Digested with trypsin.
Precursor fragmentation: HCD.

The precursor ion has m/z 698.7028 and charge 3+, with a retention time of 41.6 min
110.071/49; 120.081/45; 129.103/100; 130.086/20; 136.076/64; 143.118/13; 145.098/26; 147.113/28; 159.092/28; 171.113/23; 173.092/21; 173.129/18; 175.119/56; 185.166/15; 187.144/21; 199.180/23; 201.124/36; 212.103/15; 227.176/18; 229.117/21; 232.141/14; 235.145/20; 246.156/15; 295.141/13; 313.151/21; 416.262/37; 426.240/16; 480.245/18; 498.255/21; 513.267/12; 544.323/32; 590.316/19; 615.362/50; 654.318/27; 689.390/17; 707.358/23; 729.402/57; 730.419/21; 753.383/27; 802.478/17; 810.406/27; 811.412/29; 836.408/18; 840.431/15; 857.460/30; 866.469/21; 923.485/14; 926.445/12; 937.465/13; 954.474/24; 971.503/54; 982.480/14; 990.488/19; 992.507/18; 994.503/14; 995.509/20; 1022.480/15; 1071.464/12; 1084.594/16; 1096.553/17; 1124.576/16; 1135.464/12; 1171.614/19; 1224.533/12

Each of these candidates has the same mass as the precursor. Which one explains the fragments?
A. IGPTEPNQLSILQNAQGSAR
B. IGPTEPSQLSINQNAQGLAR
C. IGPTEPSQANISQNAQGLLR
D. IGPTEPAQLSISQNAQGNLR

Answer: B, IGPTEPSQLSINQNAQGLAR. For the b and y ions, the match counts are 4 for A, 14 for B, 4 for C and 4 for D.

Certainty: 99%
Annotation:
143.118: a2
171.113: b2
175.119: y1
246.156: y2
295.141: int. PSQ-H2O
313.151: int. PSQ
416.262: y4
480.245: b5-H2O
498.255: b5
513.267: int. PSQLS
544.323: y5
615.362: y6
729.402: y7
810.406: b8
840.431: y8-NH3
857.460: y8
923.485: b9
954.474: y9-NH3
971.503: y9
992.507: b10-H2O
1084.594: y10
1171.614: y11